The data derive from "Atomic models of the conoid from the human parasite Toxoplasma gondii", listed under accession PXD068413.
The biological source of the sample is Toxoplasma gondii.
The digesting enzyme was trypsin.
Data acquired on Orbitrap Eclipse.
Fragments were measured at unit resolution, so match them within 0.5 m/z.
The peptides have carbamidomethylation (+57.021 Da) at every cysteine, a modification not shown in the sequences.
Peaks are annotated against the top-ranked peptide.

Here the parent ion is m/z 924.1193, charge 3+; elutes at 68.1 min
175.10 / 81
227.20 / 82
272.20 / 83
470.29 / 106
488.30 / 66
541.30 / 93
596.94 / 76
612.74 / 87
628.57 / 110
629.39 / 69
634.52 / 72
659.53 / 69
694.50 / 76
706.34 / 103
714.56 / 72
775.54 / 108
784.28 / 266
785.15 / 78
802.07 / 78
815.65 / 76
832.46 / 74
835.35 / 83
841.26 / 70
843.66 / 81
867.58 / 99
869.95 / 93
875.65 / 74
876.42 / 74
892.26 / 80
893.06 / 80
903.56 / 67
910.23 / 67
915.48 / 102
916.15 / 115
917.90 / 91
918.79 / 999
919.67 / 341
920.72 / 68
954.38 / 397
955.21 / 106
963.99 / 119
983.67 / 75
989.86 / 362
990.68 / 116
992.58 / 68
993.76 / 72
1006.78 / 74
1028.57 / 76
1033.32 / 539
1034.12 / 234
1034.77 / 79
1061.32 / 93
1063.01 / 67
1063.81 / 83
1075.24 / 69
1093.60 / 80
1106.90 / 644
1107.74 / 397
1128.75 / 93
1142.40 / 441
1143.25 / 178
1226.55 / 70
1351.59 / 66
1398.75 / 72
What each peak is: 175.10 = y1, 815.65 = y8, 784.28 = y16(2+), 869.95 = y18(2+), 612.74 = y19(3+), 954.38 = y20(2+), 989.86 = y21(2+), 1033.32 = y22(2+), 1106.90 = y23(2+), 1142.40 = y24(2+), 488.30 = b5, 706.34 = b7, 659.53 = b14(2+), 832.46 = y17-H2O(2+), 470.29 = b5-H2O, 541.30 = b6-H2O, 714.56 = b16-H2O(2+)
Rank 1: DGDSLAFSAAPGDLGAGAERPQAPSSVAR (confidence 90%)
Mods: none; Chemical formula: C116H184N36O43; Precursor error: +1.5 ppm; Explained intensity: 39%; Bonds covered: 11 of 28; Organism: Toxoplasma gondii; Neutral mass: 2769.336 Da; Residues the ladder does not order: D1-L5, G12-D13, G15-P21, Q22-A28